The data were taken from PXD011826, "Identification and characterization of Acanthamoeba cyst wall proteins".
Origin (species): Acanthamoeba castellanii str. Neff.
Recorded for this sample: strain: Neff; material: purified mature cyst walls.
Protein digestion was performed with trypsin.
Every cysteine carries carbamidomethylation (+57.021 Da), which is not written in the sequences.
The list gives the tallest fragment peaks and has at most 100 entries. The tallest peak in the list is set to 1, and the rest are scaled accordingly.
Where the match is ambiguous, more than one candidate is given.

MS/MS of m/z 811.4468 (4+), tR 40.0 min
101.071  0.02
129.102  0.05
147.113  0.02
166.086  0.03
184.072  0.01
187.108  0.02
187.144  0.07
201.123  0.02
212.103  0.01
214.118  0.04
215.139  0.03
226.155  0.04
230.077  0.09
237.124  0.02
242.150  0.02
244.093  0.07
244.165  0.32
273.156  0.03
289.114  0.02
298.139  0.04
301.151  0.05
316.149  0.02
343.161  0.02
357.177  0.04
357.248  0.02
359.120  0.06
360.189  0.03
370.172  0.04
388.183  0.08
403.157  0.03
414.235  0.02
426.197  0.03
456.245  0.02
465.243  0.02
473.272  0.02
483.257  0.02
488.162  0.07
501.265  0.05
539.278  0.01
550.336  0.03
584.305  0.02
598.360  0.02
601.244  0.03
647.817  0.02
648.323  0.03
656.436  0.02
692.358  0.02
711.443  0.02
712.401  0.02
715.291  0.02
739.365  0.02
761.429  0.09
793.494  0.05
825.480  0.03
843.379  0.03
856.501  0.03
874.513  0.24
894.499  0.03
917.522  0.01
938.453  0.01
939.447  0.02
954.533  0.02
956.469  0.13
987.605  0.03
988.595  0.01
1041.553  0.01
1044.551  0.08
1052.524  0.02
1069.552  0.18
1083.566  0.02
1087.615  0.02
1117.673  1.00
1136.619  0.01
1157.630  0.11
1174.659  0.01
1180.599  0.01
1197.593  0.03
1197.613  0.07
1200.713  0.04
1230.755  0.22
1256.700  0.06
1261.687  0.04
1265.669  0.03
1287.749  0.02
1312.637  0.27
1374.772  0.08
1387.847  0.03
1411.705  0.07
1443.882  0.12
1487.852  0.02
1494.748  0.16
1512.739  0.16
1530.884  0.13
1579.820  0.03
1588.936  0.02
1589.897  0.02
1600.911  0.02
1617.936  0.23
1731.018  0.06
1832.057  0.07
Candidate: NDEELNKLLQDVTISSGGVIPNIHSVLIPK (very strong, 99%)
PTMs: none | Elemental formula: C143H240N38O47 | Calculated monoisotopic mass: 3241.7558 Da | Matched intensity: 72% | Bond coverage: 22 of 29 | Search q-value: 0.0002 | Source protein: Histone H2A (ACA1_364730, L8GLJ4) | Position in protein: 100-129 | Species: Acanthamoeba castellanii | Neutral mass: 3241.758 Da
Fragment matches: 101.071 -> immonium Q; 129.102 -> y1-H2O; 147.113 -> y1; 187.108 -> int. SV; 187.144 -> int. TI-CO; 201.123 -> int. VT; 212.103 -> int. PN; 214.118 -> int. GGV; 215.139 -> int. TI; 226.155 -> y2-H2O; 230.077 -> b2; 242.150 -> int. LQ; 244.093 -> int. QD; 244.165 -> y2; 289.114 -> int. SSGG; 298.139 -> int. DVT-H2O; 301.151 -> int. SGGV; 316.149 -> int. DVT; 343.161 -> int. QDV; 357.177 -> int. ELN; 357.248 -> y3; 359.120 -> b3; 456.245 -> int. LQDV; 488.162 -> b4; 550.336 -> y10-H2O^2; 601.244 -> b5; 647.817 -> b11-H2O^2; 656.436 -> y6; 715.291 -> b6; 793.494 -> y7; 843.379 -> b7; 938.453 -> b8-H2O; 939.447 -> b8-NH3; 956.469 -> b8; 1041.553 -> a9; 1052.524 -> b9-NH3; 1069.552 -> b9; 1087.615 -> y21^2; 1117.673 -> y10; 1180.599 -> b10-NH3; 1197.613 -> b10; 1230.755 -> y11; 1312.637 -> b11; 1411.705 -> b12; 1443.882 -> y14; 1494.748 -> b13-H2O; 1512.739 -> b13; 1530.884 -> y15; 1600.911 -> y16-NH3; 1617.936 -> y16; 1731.018 -> y17; 1832.057 -> y18